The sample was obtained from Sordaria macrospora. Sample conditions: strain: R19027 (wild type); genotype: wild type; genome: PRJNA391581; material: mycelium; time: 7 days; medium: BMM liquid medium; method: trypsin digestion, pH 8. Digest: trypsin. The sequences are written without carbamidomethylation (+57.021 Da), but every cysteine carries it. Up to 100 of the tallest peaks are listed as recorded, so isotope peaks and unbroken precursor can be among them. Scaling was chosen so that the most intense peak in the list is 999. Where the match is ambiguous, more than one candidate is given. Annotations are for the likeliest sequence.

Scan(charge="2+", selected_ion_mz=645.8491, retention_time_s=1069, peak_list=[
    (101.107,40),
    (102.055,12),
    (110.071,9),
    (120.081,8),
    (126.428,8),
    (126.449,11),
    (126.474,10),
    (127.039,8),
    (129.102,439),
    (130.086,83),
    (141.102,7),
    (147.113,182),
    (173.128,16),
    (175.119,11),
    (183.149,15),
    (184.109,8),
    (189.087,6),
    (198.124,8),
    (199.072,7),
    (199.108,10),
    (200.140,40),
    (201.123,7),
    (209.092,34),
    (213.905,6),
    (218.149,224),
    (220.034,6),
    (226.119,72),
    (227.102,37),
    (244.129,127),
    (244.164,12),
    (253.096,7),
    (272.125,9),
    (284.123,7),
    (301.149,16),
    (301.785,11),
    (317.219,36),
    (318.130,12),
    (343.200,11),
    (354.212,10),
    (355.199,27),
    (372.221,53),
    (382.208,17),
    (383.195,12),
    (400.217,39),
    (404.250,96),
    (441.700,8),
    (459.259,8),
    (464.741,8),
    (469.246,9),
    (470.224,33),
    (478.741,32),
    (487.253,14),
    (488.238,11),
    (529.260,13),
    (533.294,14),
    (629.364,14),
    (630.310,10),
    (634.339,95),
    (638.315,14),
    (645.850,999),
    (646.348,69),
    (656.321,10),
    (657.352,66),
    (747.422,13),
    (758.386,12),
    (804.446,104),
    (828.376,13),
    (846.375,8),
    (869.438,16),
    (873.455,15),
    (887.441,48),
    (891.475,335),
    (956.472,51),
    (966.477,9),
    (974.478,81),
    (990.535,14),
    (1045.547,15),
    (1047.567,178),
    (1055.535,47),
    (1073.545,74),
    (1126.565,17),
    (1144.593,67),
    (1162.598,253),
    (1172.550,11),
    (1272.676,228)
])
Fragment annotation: y1 +K = 147.113; y2 +A = 218.149; y3 +V = 317.219; y4 +S = 404.250; y5 +E = 533.294; y6 +T = 634.339; y7 +I = 747.422; y8 +G = 804.446; y9 +S = 891.475; y10 +V = 990.535; y11 +G = 1047.567; y12 +D = 1162.598; b2 +KD = 244.129; b3 +G = 301.149; b4 +V = 400.217; b5 +S = 487.253; b7 +GI = 657.352; b9 +TE = 887.441; b10 +S = 974.478; b11 +V = 1073.545; b12 +A = 1144.593; y1-H2O = 129.102; y1-NH3 = 130.086; y2-H2O = 200.140; y2-NH3 = 201.123; y9-H2O = 873.455; b2-H2O = 226.119; b2-NH3 = 227.102; b3-NH3 = 284.123; b4-H2O = 382.208; b4-NH3 = 383.195; b5-H2O = 469.246; b5-NH3 = 470.224; b9-H2O = 869.438; b10-H2O = 956.472; b10-H2O(2+) = 478.741; b11-H2O = 1055.535; b12-H2O = 1126.565; a1 = 101.107; a4 = 372.221; a5 = 459.259; a7 = 629.364; a11 = 1045.547; p(2+) = 645.850; internal DGV = 272.125; internal TES = 318.130; imm. E = 102.055; p(2+) iso1 = 646.348
Peptide: KDGVSGITESVAK - 0.99
Modified residues: none; Molecular formula: C54H95N15O21; Precursor error: +0.7 ppm; Explained intensity: 87%; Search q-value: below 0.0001